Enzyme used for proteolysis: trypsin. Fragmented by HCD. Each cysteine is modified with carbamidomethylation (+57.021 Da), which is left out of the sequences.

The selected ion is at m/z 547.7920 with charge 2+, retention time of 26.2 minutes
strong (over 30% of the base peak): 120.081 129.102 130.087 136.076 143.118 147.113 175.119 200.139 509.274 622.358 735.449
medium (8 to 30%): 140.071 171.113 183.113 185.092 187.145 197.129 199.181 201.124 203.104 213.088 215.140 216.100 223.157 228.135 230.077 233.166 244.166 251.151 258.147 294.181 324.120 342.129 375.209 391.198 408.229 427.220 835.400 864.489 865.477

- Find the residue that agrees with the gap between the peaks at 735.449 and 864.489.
  Taking the difference yields 129.040, in agreement with glutamate (E), residue mass 129.043.

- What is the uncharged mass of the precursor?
  The expression (m/z − 1.00728) × 2 evaluates to 1093.569 Da.

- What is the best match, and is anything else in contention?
  1. ETEIITNFK [0.99]

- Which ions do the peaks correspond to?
  120.081: F immonium | 129.102: y1-H2O | 130.087: y1-NH3 | 147.113: y1 | 187.145: int. IT-CO | 197.129: int. IT-H2O | 203.104: a2 | 213.088: b2-H2O | 215.140: int. IT | 216.100: int. TN | 294.181: y2 | 342.129: b3-H2O | 391.198: y3-NH3 | 408.229: y3 | 509.274: y4 | 622.358: y5 | 735.449: y6 | 864.489: y7

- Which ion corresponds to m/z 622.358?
  The peak at m/z 622.358 is the ion y5, which here means the last 5 residues (ITNFK), charge 1+.

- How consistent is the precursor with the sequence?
  Calc. m/z 547.7900, error +3.6 ppm.